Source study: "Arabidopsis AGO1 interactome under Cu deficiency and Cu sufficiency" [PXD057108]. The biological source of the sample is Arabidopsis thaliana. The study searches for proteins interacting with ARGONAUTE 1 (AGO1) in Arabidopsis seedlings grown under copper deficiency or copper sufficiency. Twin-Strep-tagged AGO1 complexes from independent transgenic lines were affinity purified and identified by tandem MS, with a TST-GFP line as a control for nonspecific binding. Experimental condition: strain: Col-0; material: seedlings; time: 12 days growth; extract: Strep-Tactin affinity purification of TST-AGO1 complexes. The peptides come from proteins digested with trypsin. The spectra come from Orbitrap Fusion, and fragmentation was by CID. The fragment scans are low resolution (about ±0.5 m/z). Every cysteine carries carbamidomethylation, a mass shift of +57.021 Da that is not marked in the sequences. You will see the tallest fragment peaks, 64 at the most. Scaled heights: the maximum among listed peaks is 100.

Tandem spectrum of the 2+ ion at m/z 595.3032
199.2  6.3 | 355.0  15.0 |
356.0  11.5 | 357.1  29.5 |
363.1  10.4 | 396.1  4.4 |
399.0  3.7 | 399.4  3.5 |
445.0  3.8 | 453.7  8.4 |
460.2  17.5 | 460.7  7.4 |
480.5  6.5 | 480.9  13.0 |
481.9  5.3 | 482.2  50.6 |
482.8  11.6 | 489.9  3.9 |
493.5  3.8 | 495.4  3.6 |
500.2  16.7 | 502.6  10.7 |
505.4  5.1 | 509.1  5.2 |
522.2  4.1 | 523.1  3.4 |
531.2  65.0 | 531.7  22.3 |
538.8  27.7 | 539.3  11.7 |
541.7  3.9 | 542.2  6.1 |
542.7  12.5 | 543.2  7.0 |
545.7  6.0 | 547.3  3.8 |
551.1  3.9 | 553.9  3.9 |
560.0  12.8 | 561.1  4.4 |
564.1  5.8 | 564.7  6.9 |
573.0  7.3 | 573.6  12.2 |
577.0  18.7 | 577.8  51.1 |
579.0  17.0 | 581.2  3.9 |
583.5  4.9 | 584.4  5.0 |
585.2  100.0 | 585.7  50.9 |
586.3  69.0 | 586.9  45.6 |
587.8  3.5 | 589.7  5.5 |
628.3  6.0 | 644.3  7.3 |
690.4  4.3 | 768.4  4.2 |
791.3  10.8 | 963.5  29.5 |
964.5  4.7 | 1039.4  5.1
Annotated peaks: a2 199.2, y3 363.1, y6++ 396.1, b4 399.4, y7++ 453.7, y8++ 482.2, y4 500.2, y9++ 538.8, y5 628.3, b6 690.4, y6 791.3, y8 963.5, y8 M+1 964.5
Suggested sequence: LLGDYQHSTR 0.99
Chemical formula: C51H80N16O17
Calculated monoisotopic mass: 1188.5887 Da
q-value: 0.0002
Residues the ladder does not order: S8-R10